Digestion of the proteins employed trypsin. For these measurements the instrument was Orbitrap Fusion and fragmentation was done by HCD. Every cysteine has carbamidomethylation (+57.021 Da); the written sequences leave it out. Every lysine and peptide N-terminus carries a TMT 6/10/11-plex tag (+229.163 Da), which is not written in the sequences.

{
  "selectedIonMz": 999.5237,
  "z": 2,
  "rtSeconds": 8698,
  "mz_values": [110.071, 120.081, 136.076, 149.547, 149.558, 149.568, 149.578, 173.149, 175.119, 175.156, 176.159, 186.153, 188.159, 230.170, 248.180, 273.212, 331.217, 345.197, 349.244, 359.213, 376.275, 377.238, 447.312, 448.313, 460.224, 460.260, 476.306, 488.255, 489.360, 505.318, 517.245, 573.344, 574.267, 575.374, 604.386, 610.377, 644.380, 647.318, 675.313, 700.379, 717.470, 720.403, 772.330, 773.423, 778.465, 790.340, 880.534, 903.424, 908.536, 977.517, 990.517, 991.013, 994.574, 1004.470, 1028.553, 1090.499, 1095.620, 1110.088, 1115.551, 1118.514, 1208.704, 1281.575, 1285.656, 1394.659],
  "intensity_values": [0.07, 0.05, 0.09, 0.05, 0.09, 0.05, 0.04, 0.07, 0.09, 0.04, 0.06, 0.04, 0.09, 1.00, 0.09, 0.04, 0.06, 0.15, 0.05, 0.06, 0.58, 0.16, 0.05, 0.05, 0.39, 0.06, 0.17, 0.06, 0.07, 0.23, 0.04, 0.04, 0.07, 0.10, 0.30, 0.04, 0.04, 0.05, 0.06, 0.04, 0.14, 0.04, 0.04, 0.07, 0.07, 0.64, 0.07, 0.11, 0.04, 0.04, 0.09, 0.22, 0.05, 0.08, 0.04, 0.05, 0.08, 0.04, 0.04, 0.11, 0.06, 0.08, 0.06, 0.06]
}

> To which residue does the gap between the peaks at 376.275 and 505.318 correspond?
They sit 129.043 apart, and that matches glutamate (E) (residue mass 129.043).

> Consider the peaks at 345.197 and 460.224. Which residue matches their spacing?
Delta = 115.027; match: aspartate (D) (residue mass 115.027).

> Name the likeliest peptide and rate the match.
1) DDGGTDITNYIVEK (0.99)

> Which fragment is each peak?
136.076 -> imm. Y; 230.170 -> cleaved tag; 345.197 -> b1; 376.275 -> y1; 460.224 -> b2; 505.318 -> y2; 517.245 -> b3; 574.267 -> b4; 604.386 -> y3; 647.318 -> a5; 675.313 -> b5; 717.470 -> y4; 772.330 -> b6-H2O; 790.340 -> b6; 880.534 -> y5; 903.424 -> b7; 990.517 -> prec-H2O²⁺; 991.013 -> prec-NH3²⁺; 994.574 -> y6; 1004.470 -> b8; 1095.620 -> y7; 1118.514 -> b9; 1208.704 -> y8; 1281.575 -> b10; 1394.659 -> b11